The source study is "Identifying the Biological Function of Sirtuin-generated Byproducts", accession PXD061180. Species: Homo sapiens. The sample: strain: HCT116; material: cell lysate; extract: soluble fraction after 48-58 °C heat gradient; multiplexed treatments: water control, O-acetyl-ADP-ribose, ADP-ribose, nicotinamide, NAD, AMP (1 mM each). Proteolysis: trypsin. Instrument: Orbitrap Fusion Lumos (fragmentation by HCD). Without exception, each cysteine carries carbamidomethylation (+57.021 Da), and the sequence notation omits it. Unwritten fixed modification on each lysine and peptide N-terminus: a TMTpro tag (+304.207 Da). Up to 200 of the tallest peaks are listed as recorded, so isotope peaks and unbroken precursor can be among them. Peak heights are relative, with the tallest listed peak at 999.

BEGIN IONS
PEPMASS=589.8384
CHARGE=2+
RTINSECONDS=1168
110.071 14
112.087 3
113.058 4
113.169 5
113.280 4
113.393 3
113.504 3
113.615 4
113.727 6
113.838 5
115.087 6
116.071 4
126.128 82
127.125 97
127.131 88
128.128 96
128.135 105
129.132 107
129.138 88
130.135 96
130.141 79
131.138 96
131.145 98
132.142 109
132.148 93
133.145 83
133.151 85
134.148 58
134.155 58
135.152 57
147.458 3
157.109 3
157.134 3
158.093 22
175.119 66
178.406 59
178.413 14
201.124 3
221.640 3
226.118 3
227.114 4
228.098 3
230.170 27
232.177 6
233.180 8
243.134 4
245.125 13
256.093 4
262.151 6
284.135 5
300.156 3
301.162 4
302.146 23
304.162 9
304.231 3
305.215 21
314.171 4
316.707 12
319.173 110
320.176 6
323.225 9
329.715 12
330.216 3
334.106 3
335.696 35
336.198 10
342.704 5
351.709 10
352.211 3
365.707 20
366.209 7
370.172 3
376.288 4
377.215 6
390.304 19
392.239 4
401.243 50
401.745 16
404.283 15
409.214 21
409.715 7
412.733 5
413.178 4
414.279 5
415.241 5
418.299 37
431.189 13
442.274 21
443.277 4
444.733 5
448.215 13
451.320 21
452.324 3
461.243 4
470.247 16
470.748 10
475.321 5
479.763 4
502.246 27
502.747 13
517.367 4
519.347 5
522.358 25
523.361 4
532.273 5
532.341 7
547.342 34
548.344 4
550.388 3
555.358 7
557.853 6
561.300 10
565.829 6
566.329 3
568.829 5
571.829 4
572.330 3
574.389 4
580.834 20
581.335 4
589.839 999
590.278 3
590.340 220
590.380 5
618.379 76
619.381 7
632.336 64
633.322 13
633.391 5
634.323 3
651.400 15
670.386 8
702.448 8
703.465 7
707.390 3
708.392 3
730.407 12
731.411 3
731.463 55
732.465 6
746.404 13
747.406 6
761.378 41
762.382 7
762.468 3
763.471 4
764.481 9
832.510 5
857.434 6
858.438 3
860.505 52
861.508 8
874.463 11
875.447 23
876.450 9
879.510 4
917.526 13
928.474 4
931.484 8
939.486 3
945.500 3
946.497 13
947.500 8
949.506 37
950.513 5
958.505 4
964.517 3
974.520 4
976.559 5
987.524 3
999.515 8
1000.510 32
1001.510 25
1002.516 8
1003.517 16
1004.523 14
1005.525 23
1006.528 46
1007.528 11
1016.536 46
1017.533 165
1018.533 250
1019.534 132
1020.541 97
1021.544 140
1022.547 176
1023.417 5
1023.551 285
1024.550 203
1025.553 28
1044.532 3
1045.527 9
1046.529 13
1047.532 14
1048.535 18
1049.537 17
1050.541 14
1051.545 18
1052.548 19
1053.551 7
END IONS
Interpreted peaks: y1 +R at 175.119 | y2 +S at 262.151 | y3 +G at 319.173 | y4 +E at 448.215 | y5 +I at 561.300 | y6 +A at 632.336 | y7 +E at 761.378 | b1 +I at 418.299 | b2 +E at 547.342 | b3 +A at 618.379 | b4 +I at 731.463 | b5 +E at 860.505 | b6 +G at 917.526 | y1-H2O at 157.109 | y1-NH3 at 158.093 | y2-NH3 at 245.125 | y3-H2O at 301.162 | y3-NH3 at 302.146 | y4-NH3 at 431.189 | a1 at 390.304 | a2 at 519.347 | a4 at 703.465 | a5 at 832.510 | parent-H2O^2 at 580.834 | parent^2 at 589.839 | int. IEG at 300.156 | int. EAI at 314.171 | R-NH3 immonium at 112.087 | cleaved tag at 305.215 | reporter at 126.128 | reporter at 127.125 | reporter at 127.131 | reporter at 128.128 | reporter at 128.135 | reporter at 129.132 | reporter at 129.138 | reporter at 130.135 | reporter at 130.141 | reporter at 131.138 | reporter at 131.145 | reporter at 132.142 | reporter at 132.148 | reporter at 133.145 | reporter at 133.151 | reporter at 134.148 | reporter at 134.155 | reporter at 135.152 | y3 iso1 at 320.176 | b2 iso1 at 548.344 | parent-H2O^2 iso1 at 581.335 | parent^2 iso1 at 590.340 | b3 iso1 at 619.381 | b4 iso1 at 732.465 | y7 iso1 at 762.382 | b5 iso1 at 861.508
First choice: IEAIEGSR (high, 99%)
Molecular formula: C44[13C]7H88N12[15N]2O17; Monoisotopic mass: 1177.6627 Da; Error: -0.4 ppm; Bonds covered: 7 of 7; Taxon: Homo sapiens; Precursor neutral mass: 1177.662 Da; Residues whose order the peaks leave open: none